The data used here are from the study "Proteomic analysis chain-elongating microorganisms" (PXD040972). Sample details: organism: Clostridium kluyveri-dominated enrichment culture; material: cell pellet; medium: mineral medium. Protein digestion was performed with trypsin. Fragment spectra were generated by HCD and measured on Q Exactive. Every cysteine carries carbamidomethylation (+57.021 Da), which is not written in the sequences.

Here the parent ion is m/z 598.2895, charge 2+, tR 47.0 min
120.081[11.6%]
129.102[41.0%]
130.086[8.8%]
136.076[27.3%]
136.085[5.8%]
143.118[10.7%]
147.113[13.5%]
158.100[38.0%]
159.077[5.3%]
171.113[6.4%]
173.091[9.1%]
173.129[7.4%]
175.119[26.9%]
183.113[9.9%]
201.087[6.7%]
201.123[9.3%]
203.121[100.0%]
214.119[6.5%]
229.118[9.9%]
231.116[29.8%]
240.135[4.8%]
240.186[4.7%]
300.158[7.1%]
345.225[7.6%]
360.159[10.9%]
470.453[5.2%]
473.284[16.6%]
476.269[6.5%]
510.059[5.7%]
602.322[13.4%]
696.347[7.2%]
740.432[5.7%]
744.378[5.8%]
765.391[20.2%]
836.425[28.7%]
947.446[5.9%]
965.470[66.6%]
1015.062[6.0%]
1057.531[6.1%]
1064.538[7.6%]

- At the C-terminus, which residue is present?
  Arginine (R)

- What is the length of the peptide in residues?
  10 residues in total.

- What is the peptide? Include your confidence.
  MVEAYEQGLR
Chance of being right: 0.99

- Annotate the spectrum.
  136.076 = Y immonium, 143.118 = int(GL-CO), 171.113 = int(GL), 173.091 = int(EA-CO), 175.119 = y1, 201.087 = int(EA), 201.123 = int(VE-CO), 203.121 = a2, 229.118 = int(VE), 231.116 = b2, 300.158 = int(VEA), 345.225 = y3, 360.159 = b3, 473.284 = y4, 602.322 = y5, 765.391 = y6, 836.425 = y7, 965.470 = y8, 1064.538 = y9

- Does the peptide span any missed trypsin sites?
  No, none.

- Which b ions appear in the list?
  b2 and b3.

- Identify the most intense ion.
  At m/z 203.121 the ion is a2, which denotes the first 2 residues (MV), charge 1+, minus CO.

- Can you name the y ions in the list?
  y1, y3, y4, y5, y6, y7, y8 and y9.